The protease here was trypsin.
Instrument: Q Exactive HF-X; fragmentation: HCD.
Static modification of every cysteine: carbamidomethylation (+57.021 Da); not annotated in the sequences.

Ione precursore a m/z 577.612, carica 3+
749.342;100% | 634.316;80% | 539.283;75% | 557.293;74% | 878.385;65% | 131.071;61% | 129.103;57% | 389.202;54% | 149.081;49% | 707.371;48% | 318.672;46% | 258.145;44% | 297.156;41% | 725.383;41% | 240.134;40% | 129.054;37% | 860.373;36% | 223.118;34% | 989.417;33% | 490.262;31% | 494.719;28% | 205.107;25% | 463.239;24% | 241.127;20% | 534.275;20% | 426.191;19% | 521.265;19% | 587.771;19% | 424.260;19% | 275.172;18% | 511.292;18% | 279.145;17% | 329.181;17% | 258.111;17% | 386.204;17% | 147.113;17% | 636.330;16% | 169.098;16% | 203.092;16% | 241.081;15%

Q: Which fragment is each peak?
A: 147.113 -> y1, 275.172 -> y2, 490.262 -> y4, 634.316 -> y6, 749.342 -> y7, 878.385 -> y8, 587.771 -> y11 2+, 258.145 -> b2, 329.181 -> b3, 557.293 -> b5, 725.383 -> b7, 129.103 -> y1-H2O, 386.204 -> y3-NH3, 860.373 -> y8-H2O, 989.417 -> y9-NH3, 494.719 -> y9-H2O 2+, 240.134 -> b2-H2O, 424.260 -> b4-H2O, 539.283 -> b5-H2O, 636.330 -> b6-H2O, 318.672 -> b6-H2O 2+, 707.371 -> b7-H2O, 169.098 -> PA internal, 297.156 -> PAQ internal

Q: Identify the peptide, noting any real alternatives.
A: EKALDPAQEN[Deamidated]GSSQQK
How sure: confident, 99%

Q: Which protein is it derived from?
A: Endoribonuclease Dicer (Dicer1, Q8R418), residues 1596 to 1611.